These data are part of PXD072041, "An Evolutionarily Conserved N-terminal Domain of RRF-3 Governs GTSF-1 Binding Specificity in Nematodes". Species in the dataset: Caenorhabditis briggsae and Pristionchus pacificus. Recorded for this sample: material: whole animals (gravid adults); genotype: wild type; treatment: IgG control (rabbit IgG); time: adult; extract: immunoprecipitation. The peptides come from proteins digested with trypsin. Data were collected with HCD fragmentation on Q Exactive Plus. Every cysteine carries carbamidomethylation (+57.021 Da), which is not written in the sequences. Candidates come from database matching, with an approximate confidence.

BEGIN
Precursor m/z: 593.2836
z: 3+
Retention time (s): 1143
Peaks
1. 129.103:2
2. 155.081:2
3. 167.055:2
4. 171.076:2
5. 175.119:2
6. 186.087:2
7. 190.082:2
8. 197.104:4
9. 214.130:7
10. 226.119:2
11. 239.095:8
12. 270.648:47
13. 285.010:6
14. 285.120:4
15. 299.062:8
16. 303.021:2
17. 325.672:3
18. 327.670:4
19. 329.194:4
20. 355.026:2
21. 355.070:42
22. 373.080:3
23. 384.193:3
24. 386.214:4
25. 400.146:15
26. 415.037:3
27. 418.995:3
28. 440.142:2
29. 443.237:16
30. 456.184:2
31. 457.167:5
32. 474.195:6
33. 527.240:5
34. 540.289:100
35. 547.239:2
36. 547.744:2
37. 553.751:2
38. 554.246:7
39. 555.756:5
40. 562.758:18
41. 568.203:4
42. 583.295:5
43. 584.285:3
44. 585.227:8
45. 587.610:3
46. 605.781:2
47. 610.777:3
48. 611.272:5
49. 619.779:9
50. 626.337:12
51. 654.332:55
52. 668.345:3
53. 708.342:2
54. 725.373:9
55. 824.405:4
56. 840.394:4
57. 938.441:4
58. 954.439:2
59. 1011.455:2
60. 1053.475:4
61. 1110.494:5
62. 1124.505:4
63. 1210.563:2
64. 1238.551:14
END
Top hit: GRPGASGAP(+15.99)GNDGQPGGPGR - 0.90
Molecular formula: C70H112N28O27
Calculated monoisotopic mass: 1776.8252 Da
Error: +2.1 ppm
Bonds covered: 13 of 19
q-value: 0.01
Protein match: Collagen (WBGene00280448, A0A2A6BZS8)
Location: 299-318
Taxon: Pristionchus pacificus
Residues the ladder does not order: G1-R2, P3-G7, P18-G19
Fragment assignments:
540.289,y6+
654.332,b8+
270.648,y6++
562.758,y12++
443.237,y5+
400.146,internal P(+15.99)GND
1238.551,b14+
626.337,a8+
619.779,b14++
725.373,y8+
585.227,internal P(+15.99)GNDGQ
214.130,b2+
554.246,y12-NH3++
1110.494,b13+
555.756,b13++
611.272,b14-NH3++
527.240,b12++
583.295,b7+
457.167,internal P(+15.99)GNDG
285.120,internal P(+15.99)GN
327.670,b8++
824.405,b10+
329.194,y3+
1124.505,y12+
1053.475,b12+
840.394,y9+
197.104,b2-NH3+
938.441,b11+
386.214,y4+
610.777,b14-H2O++
384.193,b9++
668.345,y7+
587.610,prec-NH3+++
155.081,internal PG
171.076,internal P(+15.99)G
1011.455,y11+
547.744,b13-NH3++ iso1
547.239,b13-NH3++
954.439,y10+
708.342,y8-NH3+
186.087,internal GQ
175.119,y1+
226.119,internal QP
553.751,y12-H2O++
1210.563,a14+